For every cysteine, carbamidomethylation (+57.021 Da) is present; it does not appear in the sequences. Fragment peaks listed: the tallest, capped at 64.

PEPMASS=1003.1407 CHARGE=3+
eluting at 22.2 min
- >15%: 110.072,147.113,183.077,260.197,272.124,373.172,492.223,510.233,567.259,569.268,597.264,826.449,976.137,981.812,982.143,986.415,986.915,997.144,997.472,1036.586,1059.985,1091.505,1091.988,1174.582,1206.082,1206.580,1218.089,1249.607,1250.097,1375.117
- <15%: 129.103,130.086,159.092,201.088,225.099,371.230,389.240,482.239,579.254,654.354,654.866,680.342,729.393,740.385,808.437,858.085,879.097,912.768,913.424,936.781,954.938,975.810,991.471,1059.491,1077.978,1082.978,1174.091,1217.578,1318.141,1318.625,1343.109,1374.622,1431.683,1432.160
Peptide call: [+42.0106]-SAATHSPMM[+15.9949]QVASGNGDRDPLPPGWEIK (confidence 55%); or [+42.0106]-SAATHSPM[+15.9949]MQVASGNGDRDPLPPGWEIK (confidence 35%)
From protein: BAG family molecular chaperone regulator 3 (BAG3, O95817); Taxon: Homo sapiens; Observed mass: 3006.400 Da
Ion assignments, assuming the first: imm(H) at 110.072; y1-H2O at 129.103; y1-NH3 at 130.086; y1 at 147.113; imm(W) at 159.092; b2-H2O at 183.077; b2 at 201.088; internal HS at 225.099; y2 at 260.197; b3 at 272.124; y3-H2O at 371.230; b4 at 373.172; y3 at 389.240; a5 at 482.239; b5-H2O at 492.223; b5 at 510.233; internal PPGWE at 567.259; a6 at 569.268; b6-H2O at 579.254; b6 at 597.264; y11^2 at 654.354; internal PPGWEI at 680.342; y6 at 729.393; y13^2 at 740.385; y7-H2O at 808.437; y7 at 826.449; y25^3 at 912.768; precursor-CH4SO^3 at 981.812; precursor-CH4SO^3 isotope at 982.143; b19^2 at 986.415; b19^2 isotope at 986.915; precursor-H2O^3 at 997.144; precursor-NH3^3 at 997.472; y9 at 1036.586; b21-NH3^2 at 1082.978; y22^2 at 1206.082; y22^2 isotope at 1206.580; y23^2 at 1249.607; b26^2 at 1374.622; b26^2 isotope at 1375.117

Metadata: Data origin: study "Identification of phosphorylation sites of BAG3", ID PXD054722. In terms of species, the sample is from Homo sapiens. Sample details: strain: HEK293; material: cells; genotype: BAG3-FLAG + CaMKIIβ(D-S)-Myc overexpression; extract: anti-FLAG immunoprecipitate, BAG3 gel band, trypsin digest. The protease used was trypsin. Tandem mass spectra were obtained on Q Exactive by means of HCD fragmentation.